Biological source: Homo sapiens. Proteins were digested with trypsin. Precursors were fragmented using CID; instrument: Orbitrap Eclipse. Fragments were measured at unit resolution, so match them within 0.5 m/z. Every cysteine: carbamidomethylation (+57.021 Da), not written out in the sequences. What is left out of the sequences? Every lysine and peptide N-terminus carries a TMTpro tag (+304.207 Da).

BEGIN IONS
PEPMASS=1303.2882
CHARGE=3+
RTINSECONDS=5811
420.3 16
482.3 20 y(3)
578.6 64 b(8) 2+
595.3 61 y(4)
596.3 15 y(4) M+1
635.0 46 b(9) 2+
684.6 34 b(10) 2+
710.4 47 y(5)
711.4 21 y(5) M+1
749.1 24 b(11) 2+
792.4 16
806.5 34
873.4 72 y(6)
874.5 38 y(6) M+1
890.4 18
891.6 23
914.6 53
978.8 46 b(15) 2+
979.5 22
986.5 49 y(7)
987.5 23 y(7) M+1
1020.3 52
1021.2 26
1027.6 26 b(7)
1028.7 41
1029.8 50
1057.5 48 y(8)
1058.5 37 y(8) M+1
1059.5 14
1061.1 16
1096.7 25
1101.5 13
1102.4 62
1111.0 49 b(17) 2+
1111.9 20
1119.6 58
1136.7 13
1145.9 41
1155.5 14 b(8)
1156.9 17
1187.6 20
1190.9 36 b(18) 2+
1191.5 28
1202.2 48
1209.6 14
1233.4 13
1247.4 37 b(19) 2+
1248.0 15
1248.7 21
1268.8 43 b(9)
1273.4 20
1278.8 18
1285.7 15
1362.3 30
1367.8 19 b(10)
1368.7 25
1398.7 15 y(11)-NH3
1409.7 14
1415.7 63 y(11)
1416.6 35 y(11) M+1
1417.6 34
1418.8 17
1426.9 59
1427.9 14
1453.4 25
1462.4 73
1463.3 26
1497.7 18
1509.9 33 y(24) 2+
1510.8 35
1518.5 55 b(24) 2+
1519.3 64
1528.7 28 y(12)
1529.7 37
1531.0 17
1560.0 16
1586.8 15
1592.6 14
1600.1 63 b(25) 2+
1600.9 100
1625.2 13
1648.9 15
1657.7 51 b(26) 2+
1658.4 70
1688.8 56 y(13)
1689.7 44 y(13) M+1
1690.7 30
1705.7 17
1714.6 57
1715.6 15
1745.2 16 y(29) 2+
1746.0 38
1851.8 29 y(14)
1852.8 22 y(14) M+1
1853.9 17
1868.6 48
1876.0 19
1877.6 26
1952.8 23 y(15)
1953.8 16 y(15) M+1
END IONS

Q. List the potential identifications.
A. NATLSVHQLVENTDETYCIDNEALYDICFR
Estimated confidence: 0.99